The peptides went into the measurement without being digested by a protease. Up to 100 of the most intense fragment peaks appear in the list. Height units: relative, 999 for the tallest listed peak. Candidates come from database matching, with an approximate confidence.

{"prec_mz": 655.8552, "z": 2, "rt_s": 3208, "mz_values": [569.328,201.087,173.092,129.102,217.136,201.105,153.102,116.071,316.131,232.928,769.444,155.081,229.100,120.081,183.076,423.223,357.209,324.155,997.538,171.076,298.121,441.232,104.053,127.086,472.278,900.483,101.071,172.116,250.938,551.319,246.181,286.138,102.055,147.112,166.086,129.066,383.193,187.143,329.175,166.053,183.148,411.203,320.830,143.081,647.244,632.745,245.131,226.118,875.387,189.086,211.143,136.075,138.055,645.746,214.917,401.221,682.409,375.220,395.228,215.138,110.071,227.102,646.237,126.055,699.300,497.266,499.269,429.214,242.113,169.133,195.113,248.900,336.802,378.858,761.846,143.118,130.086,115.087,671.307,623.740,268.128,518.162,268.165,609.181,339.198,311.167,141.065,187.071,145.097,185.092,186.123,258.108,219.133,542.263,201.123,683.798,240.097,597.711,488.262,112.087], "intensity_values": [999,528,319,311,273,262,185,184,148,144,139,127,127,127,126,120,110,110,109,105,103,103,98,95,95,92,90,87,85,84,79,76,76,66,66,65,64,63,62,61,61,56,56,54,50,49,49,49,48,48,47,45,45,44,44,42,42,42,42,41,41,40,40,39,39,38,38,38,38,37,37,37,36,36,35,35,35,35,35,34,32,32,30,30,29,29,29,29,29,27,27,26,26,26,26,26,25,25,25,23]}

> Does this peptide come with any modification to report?
None to report.

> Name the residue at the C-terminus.
Lysine [K].

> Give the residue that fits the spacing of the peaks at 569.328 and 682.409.
A residue mass of 113.084, that of leucine or isoleucine (L/I), matches the observed gap of 113.081.

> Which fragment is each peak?
147.112 → y1
246.181 → y2
375.220 → y3
472.278 → y4
569.328 → y5
682.409 → y6
769.444 → y7
900.483 → y8
997.538 → y9
499.269 → y9^2
201.087 → b2
542.263 → b5
129.102 → y1-H2O
130.086 → y1-NH3
357.209 → y3-H2O
551.319 → y5-H2O
183.076 → b2-H2O
102.055 → a1
173.092 → a2
298.121 → internal PMS-H2O
316.131 → internal PMS
324.155 → internal PPE
395.228 → internal SIPP
423.223 → internal PPEV
429.214 → internal IPMS
104.053 → immonium M

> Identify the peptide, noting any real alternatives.
EAIPMSIPPEVK (0.99)

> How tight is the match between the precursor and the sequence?
That is an error of +0.5 ppm, since the calculated m/z is 655.8549.

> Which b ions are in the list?
b2 and b5.

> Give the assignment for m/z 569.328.
It is y5 at m/z 569.328: the last 5 residues (PPEVK), charge 1+.

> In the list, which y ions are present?
y1, y2, y3, y4, y5, y6, y7, y8 and y9.